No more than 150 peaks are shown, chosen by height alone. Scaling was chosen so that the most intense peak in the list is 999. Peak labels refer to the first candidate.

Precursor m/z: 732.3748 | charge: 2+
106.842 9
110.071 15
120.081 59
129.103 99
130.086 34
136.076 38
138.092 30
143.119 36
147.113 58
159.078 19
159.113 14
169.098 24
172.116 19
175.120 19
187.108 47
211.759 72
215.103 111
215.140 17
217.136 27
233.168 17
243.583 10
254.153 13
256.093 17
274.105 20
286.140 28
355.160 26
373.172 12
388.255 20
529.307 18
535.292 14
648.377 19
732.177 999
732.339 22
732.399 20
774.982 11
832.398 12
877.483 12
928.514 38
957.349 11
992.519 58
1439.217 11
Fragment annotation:
129.103: y1-H2O
130.086: y1-NH3
147.113: y1
187.108: a2
215.103: b2
256.093: internal DAS-H2O
274.105: internal DAS
286.140: b3
355.160: b4-H2O
373.172: b4
388.255: y3
535.292: y4
648.377: y5
877.483: y7
928.514: y8-CH4SO
Sequences that fit: {"VDASVDTQLM[+15.9949]QLK": "secure"}
PTMs: oxidation on M10
Molecular formula: C61H106N16O23S
Monoisotopic mass: 1462.7337 Da
Share of listed intensity explained: 26%
Backbone bonds with an ion: 8 of 12
Measured neutral mass: 1462.735 Da
Order taken from the database: V1-D2, V5-D6, T7-Q8, Q11-L12

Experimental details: Organism of origin: Bacillus subtilis subsp. subtilis str. 168. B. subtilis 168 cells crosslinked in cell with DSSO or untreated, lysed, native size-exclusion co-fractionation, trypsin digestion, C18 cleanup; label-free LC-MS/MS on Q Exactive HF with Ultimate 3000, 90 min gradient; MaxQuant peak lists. Conditions of this sample: strain: 168. The digestion used trypsin.